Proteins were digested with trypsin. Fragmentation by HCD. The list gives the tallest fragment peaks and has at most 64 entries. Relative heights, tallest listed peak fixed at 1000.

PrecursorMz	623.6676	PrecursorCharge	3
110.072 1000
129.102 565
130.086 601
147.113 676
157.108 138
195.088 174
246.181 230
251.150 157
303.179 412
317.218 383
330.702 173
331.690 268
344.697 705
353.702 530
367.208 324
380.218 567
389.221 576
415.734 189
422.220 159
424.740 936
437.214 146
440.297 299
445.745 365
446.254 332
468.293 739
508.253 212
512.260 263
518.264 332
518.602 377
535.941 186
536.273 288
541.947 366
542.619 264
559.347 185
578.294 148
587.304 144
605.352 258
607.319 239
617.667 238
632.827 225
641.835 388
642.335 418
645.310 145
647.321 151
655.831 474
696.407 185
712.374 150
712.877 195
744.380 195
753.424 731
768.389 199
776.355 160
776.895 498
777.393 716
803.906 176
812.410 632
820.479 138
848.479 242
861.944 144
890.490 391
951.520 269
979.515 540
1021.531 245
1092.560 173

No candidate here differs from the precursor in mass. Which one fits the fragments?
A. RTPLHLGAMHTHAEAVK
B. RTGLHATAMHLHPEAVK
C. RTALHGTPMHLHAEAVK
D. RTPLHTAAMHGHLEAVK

The answer is D, RTPLHTAAMHGHLEAVK. How many b and y ions does each candidate match? 13 for A, 8 for B, 9 for C and 25 for D.

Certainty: 0.99
Fragment annotation: {"immonium H": 110.072, "y1-H2O": 129.102, "y1-NH3": 130.086, "y1": 147.113, "internal-HG": 195.088, "y2": 246.181, "internal-LH": 251.150, "b5++": 303.179, "y3": 317.218, "b6-H2O++": 344.697, "b6++": 353.702, "b7-H2O++": 380.218, "b7++": 389.221, "b8-H2O++": 415.734, "b8++": 424.740, "internal-GHLE": 437.214, "a4": 440.297, "y8++": 445.745, "b4": 468.293, "y5": 559.347, "b11-H2O++": 578.294, "b11++": 587.304, "b5": 605.352, "prec-H2O+++": 617.667, "y12++": 632.827, "b12-NH3++": 647.321, "b12++": 655.831, "y6": 696.407, "b13++": 712.374, "b13++ isotope": 712.877, "y7": 753.424, "b14-NH3++": 768.389, "b14++": 776.895, "b14++ isotope": 777.393, "b15-NH3++": 803.906, "b15++": 812.410, "a8": 820.479, "b8": 848.479, "b16++": 861.944, "y8": 890.490, "a9": 951.520, "b9": 979.515, "y9": 1021.531, "y10": 1092.560}